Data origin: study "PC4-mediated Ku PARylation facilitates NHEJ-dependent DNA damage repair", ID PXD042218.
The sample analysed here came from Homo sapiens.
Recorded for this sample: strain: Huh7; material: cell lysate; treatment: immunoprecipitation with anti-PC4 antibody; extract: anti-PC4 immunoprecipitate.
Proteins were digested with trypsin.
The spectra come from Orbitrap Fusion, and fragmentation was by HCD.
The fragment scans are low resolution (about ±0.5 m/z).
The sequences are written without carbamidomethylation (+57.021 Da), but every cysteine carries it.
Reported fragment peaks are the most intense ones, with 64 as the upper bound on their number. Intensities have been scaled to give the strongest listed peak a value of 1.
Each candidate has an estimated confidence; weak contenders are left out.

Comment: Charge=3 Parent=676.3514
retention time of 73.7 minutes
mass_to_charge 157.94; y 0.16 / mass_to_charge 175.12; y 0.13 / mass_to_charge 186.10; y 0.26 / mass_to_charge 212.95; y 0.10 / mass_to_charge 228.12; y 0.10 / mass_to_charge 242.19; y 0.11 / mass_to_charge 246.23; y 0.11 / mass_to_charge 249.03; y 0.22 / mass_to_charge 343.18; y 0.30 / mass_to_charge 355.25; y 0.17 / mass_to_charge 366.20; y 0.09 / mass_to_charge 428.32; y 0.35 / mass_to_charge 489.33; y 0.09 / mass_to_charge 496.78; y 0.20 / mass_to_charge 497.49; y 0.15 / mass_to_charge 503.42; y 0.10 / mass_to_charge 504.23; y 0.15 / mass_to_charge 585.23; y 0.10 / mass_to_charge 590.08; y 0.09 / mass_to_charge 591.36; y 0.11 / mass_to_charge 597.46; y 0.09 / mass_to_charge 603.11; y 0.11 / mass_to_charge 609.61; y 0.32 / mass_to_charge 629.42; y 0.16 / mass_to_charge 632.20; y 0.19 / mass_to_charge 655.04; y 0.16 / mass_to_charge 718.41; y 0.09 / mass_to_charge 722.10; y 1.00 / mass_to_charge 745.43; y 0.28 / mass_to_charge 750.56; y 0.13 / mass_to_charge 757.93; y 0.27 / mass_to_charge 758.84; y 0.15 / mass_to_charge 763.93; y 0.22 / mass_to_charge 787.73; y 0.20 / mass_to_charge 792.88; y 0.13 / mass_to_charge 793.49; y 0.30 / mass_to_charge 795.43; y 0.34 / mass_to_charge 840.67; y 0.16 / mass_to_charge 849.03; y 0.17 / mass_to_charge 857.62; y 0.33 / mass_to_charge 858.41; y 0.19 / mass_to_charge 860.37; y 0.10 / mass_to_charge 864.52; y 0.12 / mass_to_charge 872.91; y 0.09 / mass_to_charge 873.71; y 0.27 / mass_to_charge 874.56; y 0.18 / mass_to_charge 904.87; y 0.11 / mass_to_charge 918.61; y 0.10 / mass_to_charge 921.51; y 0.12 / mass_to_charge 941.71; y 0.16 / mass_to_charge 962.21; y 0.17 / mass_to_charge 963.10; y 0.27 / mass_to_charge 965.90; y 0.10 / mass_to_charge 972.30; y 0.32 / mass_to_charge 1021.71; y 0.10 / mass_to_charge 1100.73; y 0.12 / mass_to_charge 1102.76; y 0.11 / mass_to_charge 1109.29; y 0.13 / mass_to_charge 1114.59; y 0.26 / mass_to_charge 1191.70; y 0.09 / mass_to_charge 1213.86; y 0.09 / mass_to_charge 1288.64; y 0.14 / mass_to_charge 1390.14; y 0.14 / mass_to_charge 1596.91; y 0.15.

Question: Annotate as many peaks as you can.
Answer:
- 175.12: y1+ +R
- 504.23: y4+ +EAE
- 632.20: y5+ +Q
- 745.43: y6+ +L
- 972.30: y8+ +VQ
- 1100.73: y9+ +K
- 1213.86: y10+ +L
- 722.10: y12++ +TQ
- 792.88: y14++ +AA
- 921.51: y16++ +EQ
- 186.10: b2+ +NA
- 585.23: b6+

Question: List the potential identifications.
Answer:
- NAEQAATQLKVQLQEAER | near certain, 99%